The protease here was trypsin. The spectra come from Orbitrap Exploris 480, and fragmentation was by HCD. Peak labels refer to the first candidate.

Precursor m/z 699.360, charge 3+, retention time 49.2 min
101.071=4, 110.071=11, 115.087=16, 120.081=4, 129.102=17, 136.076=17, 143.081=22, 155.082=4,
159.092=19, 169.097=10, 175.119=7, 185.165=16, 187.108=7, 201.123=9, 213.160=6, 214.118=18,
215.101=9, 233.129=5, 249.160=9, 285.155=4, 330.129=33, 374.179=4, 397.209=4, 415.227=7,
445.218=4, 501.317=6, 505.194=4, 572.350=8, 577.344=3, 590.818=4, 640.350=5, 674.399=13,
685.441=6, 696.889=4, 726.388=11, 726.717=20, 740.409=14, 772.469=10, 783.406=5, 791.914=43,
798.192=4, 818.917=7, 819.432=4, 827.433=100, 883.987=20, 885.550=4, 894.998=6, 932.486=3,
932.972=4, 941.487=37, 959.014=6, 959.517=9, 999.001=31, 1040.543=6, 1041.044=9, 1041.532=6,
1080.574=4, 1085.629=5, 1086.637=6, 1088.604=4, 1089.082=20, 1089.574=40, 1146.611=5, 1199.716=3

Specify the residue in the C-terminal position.
R = arginine.

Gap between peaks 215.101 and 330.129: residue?
It works out to 115.028, which fits aspartate (D) (residue mass 115.027).

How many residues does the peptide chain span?
Its length is 18 residues.

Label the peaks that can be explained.
Imm-F (120.081); y1+ (175.119); LV-CO internal (185.165); a2+ (187.108); SL internal (201.123); LV internal (213.160); b2+ (215.101); b3+ (330.129); y9++ (590.818); y10++ (640.350); y11++ (696.889); y12++ (740.409); y13-NH3++ (783.406); y13++ (791.914); y14-NH3++ (818.917); y14++ (827.433); y16-H2O++ (932.486); y16-NH3++ (932.972); y16++ (941.487); y17++ (999.001)

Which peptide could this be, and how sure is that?
  VDDIACSLVSNFMEKLRR	secure
Apparently also in the isolation window: AAAASGWPYEDLCEKIAELSLATPRK (4+, m/z 698.36): b2+ (143.081); b3+ (214.118); b4+ (285.155); y4+ (501.317); y5+ (572.350); y7+ (772.469); y8+ (885.550); y10+ (1085.629)